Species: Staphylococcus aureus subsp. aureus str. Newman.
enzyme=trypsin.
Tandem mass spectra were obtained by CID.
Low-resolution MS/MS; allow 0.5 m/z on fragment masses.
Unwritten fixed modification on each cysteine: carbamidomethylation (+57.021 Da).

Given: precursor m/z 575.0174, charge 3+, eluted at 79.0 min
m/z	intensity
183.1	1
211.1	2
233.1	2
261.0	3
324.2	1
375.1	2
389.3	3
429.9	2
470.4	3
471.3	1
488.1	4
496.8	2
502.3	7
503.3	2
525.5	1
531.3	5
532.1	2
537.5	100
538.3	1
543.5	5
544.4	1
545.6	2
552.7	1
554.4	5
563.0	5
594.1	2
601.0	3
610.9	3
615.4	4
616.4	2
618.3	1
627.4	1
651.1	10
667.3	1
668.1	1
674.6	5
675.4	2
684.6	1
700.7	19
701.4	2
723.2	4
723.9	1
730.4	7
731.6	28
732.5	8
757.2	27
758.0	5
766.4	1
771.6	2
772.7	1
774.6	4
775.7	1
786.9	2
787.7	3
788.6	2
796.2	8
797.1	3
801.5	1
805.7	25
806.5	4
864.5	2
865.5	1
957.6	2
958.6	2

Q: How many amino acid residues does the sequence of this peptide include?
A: It has 16 residues.

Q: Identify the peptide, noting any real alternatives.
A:
  IPIVNTKGESTIPLIK - very strong, 99%

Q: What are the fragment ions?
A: y4 at 470.4 | y10^2+ at 543.5 | y12^2+ at 651.1 | y13^2+ at 700.7 | y14^2+ at 757.2 | y15^2+ at 805.7 | b2 at 211.1 | y15^3+ or b5 at 537.5 | y4 M+1 at 471.3

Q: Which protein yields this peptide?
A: Transaldolase (NWMN_1672, A0A0H3K955), residues 91 to 106.

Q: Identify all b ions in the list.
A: b2.

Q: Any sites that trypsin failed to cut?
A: 1 altogether: after K7.